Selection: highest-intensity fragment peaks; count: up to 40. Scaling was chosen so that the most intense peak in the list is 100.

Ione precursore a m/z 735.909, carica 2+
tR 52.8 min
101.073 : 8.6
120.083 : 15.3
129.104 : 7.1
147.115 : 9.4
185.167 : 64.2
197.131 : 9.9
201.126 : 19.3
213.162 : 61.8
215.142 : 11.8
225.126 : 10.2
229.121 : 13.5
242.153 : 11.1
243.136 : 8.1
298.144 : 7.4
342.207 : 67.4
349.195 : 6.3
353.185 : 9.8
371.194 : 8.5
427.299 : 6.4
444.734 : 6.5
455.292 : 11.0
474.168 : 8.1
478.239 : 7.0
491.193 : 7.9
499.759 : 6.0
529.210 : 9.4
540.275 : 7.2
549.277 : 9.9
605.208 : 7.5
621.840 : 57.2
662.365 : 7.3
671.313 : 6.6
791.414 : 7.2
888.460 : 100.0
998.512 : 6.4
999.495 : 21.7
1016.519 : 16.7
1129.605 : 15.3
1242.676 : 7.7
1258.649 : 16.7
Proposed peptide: LVEIQPELAEMAK (prob. 99%)
Formula: C65H111N15O21S
Monoisotopic mass: 1469.7800 Da
Explained intensity: 81%
Measured neutral mass: 1469.803 Da
Stretches of unproven order: L1-V2, M11-A12
Assignments:
147.115 y1
349.195 y3
478.239 y4
549.277 y5
662.365 y6
791.414 y7
888.460 y8
444.734 y8²⁺
1016.519 y9
1129.605 y10
1258.649 y11
213.162 b2
342.207 b3
455.292 b4
129.104 y1-H2O
201.126 y2-NH3
998.512 y9-H2O
999.495 y9-NH3
499.759 y9-H2O²⁺
185.167 a2
427.299 a4
215.142 EI-CO internal
225.126 EI-H2O internal
229.121 VE internal
242.153 IQ internal
243.136 EI internal
353.185 EIQ-H2O internal
371.194 EIQ internal
540.275 PELAE internal
671.313 PELAEM internal
101.073 imm Q

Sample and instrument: The sample: material: bacterial cells; medium: meat simulation medium; time: exponential growth phase. For digestion, trypsin was used. Note that the data were acquired on Q Exactive HF-X with HCD fragmentation.